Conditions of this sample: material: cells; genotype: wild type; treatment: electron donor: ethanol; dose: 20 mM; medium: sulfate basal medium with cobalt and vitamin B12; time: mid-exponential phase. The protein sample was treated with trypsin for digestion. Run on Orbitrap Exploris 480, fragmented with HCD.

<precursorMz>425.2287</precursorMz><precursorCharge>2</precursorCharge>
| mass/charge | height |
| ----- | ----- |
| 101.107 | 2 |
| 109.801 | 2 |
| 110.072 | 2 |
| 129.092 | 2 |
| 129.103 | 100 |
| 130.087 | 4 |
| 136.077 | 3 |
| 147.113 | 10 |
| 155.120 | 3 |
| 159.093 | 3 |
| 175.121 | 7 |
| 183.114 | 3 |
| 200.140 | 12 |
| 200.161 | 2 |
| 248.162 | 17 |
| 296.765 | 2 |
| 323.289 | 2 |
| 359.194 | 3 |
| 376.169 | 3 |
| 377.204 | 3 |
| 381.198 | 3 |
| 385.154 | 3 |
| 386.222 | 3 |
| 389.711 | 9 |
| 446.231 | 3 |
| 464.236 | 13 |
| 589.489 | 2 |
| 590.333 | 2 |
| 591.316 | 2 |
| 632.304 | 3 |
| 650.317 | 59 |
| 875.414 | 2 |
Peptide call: AKWSETK
Posterior probability: 0.99
Calculated monoisotopic mass: 848.4392 Da
Error: +4.3 ppm
Intensity explained: 87%
Cleavages seen: 6 of 6
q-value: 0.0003
Protein match: Cysteine--tRNA ligase (cysS, A0A4P6HKR2)
Residues: 332-338
Measured neutral mass: 848.443 Da
Residues the ladder does not order: none
Ions assigned:
- 101.107: immonium K
- 129.103: y1-H2O
- 130.087: y1-NH3
- 147.113: y1
- 159.093: immonium W
- 183.114: b2-NH3
- 200.140: b2
- 248.162: y2
- 359.194: y3-H2O
- 377.204: y3
- 381.198: y6-NH3++
- 386.222: b3
- 389.711: y6++
- 446.231: y4-H2O
- 464.236: y4
- 632.304: y5-H2O
- 650.317: y5